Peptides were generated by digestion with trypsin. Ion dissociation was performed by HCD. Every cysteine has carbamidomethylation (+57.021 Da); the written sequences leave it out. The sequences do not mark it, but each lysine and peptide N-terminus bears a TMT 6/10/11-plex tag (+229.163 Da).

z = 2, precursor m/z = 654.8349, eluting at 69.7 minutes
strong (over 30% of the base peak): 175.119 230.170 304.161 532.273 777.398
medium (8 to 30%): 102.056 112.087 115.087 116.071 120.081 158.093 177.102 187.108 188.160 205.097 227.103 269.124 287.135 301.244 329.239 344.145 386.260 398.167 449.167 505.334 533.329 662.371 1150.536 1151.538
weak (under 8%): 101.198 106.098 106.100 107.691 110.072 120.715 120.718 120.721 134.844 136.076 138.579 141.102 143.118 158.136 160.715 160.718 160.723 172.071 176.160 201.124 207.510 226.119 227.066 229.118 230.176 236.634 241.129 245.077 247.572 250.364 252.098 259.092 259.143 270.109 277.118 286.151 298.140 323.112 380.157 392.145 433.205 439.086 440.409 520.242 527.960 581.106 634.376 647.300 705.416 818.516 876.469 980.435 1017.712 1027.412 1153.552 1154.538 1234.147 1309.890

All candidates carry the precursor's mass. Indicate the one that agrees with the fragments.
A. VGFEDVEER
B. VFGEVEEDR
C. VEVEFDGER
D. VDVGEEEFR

The answer is A, VGFEDVEER.

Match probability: 0.99
Assigned peaks: 102.056 is immonium E, 112.087 is immonium R-17, 120.081 is immonium F, 158.093 is y1-17, 175.119 is y1, 177.102 is internal GF-28, 201.124 is internal VE-28, 205.097 is internal GF, 227.066 is internal ED-18, 229.118 is internal VE, 230.170 is tag ion, 245.077 is internal ED, 259.092 is internal EE, 277.118 is internal FE, 286.151 is y2-18, 287.135 is y2-17, 301.244 is a1, 304.161 is y2, 329.239 is b1, 344.145 is internal EDV, 386.260 is b2, 392.145 is internal FED, 433.205 is y3, 449.167 is internal GFED, 505.334 is a3, 532.273 is y4, 533.329 is b3, 634.376 is a4, 647.300 is y5, 662.371 is b4, 777.398 is b5, 876.469 is b6, 980.435 is y8